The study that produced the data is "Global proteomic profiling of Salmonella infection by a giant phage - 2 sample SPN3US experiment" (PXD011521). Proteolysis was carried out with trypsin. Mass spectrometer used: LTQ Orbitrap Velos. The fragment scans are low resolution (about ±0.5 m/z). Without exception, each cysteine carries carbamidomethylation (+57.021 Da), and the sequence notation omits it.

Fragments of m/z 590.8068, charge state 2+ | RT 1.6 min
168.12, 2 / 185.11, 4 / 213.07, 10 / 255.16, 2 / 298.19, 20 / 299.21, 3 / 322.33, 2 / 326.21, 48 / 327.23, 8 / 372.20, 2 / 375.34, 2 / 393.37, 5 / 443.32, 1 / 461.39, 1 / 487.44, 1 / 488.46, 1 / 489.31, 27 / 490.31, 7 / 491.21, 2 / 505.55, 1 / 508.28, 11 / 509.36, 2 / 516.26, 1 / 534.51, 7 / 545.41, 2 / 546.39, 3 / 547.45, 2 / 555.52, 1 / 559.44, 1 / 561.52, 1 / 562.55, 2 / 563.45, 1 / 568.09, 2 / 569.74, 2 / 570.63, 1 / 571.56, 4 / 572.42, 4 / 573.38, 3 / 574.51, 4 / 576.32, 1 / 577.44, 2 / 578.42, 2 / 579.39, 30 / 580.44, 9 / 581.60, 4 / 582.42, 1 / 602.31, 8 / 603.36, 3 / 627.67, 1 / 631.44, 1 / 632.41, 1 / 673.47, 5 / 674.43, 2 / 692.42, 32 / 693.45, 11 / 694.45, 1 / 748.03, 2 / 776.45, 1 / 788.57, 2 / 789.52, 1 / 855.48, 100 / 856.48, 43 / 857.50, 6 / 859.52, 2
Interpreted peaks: 298.19 is a2, 322.33 is y2, 326.21 is b2, 393.37 is y3, 489.31 is b3, 508.28 is y4, 509.36 is y4 13C, 579.39 is y5, 580.44 is y5 13C, 602.31 is b4, 603.36 is b4 13C, 673.47 is b5, 692.42 is y6, 693.45 is y6 13C, 788.57 is b6, 789.52 is b6 13C, 855.48 is y7, 856.48 is y7 13C, 859.52 is b7
Shortlist:
- [Delta:H(2)C(2)]-IWYIADAFR (confidence 85%)
- anything else (confidence 15%)
Mods: an acetaldehyde adduct on the N-terminus
Precursor error: -7.3 ppm
Intensity explained: 76%
Backbone bonds with an ion: 6 of 8
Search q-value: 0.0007
Stretches of unproven order: I1-W2, F8-R9